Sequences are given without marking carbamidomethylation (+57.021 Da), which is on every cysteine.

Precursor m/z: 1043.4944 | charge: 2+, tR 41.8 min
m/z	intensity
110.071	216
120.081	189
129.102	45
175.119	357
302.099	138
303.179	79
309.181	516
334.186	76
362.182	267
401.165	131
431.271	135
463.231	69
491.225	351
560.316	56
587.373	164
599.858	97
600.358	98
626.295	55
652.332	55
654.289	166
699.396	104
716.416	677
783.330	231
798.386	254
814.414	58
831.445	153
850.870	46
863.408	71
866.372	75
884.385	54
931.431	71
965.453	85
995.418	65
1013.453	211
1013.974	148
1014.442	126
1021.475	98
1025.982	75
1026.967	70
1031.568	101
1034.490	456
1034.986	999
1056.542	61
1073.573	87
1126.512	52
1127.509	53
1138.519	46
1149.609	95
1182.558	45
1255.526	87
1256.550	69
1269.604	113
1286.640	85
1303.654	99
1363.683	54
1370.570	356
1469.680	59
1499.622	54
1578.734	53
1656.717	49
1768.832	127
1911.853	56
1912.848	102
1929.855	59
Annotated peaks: 175.119 is y1, 303.179 is y2, 431.271 is y3, 587.373 is y4, 716.416 is y5, 831.445 is y6, 1073.573 is y8, 1303.654 is y10, 652.332 is y10++, 798.386 is y12++, 931.431 is y14++, 362.182 is b3, 491.225 is b4, 654.289 is b5, 783.330 is b6, 884.385 is b7, 1126.512 is b9, 1370.570 is b11, 1499.622 is b12, 1911.853 is b15, 699.396 is y5-NH3, 814.414 is y6-NH3, 1056.542 is y8-NH3, 1286.640 is y10-NH3, 1578.734 is y12-NH3, 866.372 is b7-H2O, 995.418 is b8-H2O, 334.186 is a3, 463.231 is a4, 626.295 is a5, 1034.490 is p-H2O++, 1034.986 is p-NH3++, 110.071 is imm. H, 1127.509 is b9 isotope, 1912.848 is b15 isotope
Proposed sequence: (-17.03)-QLHEYETELEDERKQR
Chance of being right: 0.99
Modified residues: cyclisation to pyroglutamate on the N-terminus; Monoisotopic mass: 2084.9763 Da; Precursor mass error: -1.0 ppm; Bond coverage: 14 of 15; Source protein: Myosin-11 (MYH11, P35749); Organism: Homo sapiens; Order not shown by the fragments: Q1-L2

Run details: The sample derives from Homo sapiens. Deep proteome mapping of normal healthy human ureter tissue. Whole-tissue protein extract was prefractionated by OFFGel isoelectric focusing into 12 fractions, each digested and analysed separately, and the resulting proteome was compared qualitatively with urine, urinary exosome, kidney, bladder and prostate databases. The sample: run type: fraction series; material: ureter tissue; clinical group: healthy; extract: whole tissue protein extract, OFFGel isoelectric focusing prefractionation, tryptic digest; method: Q Exactive, 120 min reversed-phase gradient, DDA; fraction: OFFGel fraction 4. Proteins were subjected to digestion with trypsin. The fragments were produced by HCD.